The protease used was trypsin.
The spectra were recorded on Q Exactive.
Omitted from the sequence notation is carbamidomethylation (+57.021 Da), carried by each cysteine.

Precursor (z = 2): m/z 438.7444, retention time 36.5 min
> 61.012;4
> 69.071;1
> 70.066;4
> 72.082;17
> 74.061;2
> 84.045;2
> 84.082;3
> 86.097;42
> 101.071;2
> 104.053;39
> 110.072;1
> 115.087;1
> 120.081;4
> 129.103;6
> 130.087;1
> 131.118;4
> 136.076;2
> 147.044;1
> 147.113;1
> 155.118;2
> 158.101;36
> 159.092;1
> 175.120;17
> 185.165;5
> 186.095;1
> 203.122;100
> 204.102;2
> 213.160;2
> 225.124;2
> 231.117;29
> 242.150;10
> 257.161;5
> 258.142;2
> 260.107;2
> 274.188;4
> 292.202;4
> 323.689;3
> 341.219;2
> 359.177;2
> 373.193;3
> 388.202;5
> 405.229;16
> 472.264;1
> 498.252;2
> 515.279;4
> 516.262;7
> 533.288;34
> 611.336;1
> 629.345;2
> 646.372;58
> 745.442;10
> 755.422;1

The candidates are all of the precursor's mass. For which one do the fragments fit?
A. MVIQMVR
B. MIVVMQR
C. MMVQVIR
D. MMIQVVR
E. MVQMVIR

Answer: A
Compare the matched b and y ions: 9 for A, 3 for B, 2 for C, 3 for D and 6 for E.

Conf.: 99%
What each peak is:
m/z 203.122: a2
m/z 646.372: y5
m/z 86.097: L/I immonium
m/z 104.053: M immonium
m/z 533.288: y4
m/z 231.117: b2
m/z 175.120: y1
m/z 72.082: V immonium
m/z 405.229: y3
m/z 242.150: int IQ
m/z 745.442: y6
m/z 516.262: y4-NH3
m/z 185.165: int VI-CO
m/z 388.202: y3-NH3
m/z 257.161: y2-NH3
m/z 274.188: y2
m/z 515.279: y4-H2O
m/z 373.193: int IQM
m/z 323.689: y5++
m/z 101.071: Q immonium
m/z 84.045: Q-NH3 immonium
m/z 629.345: y5-NH3
m/z 213.160: int VI
m/z 341.219: int VIQ
m/z 260.107: int QM
m/z 359.177: int QMV
m/z 472.264: b4